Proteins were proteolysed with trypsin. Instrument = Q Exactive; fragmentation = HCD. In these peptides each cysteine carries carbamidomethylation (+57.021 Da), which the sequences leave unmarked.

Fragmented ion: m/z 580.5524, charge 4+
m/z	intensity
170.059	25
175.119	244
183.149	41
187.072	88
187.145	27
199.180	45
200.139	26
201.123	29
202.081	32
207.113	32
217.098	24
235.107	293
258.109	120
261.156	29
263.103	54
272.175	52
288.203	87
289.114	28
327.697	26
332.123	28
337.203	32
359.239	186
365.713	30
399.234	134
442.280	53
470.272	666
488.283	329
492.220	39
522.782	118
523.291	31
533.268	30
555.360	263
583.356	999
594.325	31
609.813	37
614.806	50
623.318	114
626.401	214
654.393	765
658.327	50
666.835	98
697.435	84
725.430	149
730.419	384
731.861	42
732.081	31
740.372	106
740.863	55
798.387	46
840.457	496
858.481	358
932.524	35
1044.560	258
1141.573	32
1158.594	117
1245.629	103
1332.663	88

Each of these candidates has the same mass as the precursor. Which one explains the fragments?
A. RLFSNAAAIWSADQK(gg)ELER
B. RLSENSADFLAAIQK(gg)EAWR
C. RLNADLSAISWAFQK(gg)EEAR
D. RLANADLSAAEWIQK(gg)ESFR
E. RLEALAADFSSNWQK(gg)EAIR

The answer is E.

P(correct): 99%
Peak identities: b(5) at 583.36, b(6) at 654.39, b(4) at 470.27, b(8) at 840.46, y(5) at 730.42, y(6) at 858.48, y(4) at 488.28, internal FS at 235.11, a(5) at 555.36, y(7) at 1044.56, y(1) at 175.12, a(6) at 626.40, y(3) at 359.24, b(7) at 725.43, b(3) at 399.23, internal AAD at 258.11, y(7)++ at 522.78, y(8) at 1158.59, y(9)++ at 623.32, y(11)++ at 740.37, y(9) at 1245.63, y(10)++ at 666.84, internal AD at 187.07, y(10) at 1332.66, y(2) at 288.20, a(7) at 697.44, internal DF at 263.10, a(4) at 442.28, y(10)-NH3++ at 658.33, y(9)-NH3++ at 614.81, y(11)-NH3++ at 731.86, internal SN at 202.08, y(8)-NH3 at 1141.57, internal FS-CO at 207.11, y(5)++ at 365.71, internal SSN at 289.11, b(6)++ at 327.70, internal FS-H2O at 217.10